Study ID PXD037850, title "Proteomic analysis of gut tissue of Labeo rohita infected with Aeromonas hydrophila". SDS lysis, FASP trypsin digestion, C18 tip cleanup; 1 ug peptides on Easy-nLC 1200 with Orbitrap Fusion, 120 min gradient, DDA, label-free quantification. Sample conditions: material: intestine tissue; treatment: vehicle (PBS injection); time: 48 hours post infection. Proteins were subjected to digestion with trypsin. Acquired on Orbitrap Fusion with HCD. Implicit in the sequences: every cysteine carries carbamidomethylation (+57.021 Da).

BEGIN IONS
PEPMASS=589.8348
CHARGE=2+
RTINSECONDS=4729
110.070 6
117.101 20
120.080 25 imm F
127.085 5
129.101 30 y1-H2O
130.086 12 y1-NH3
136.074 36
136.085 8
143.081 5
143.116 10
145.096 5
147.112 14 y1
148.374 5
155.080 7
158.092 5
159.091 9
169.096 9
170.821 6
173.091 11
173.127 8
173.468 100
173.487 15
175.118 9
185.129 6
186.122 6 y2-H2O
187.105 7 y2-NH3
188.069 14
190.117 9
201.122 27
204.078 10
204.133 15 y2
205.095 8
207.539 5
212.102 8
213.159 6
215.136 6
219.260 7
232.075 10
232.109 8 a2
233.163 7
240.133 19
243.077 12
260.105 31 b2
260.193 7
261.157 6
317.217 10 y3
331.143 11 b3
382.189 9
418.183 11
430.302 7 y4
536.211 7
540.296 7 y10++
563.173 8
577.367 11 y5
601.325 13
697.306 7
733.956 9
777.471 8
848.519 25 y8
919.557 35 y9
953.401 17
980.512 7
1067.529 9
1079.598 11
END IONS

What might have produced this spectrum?
1) VCAASLFLLGK (99%)

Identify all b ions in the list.
b2 and b3.

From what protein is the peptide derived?
Mitochondrial fission process protein 1 (H4Q32_002320, A0ABQ8MMX6), residues 104 to 114 (not unique: other genes encoding it, 1).

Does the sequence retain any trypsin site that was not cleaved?
Count: 0.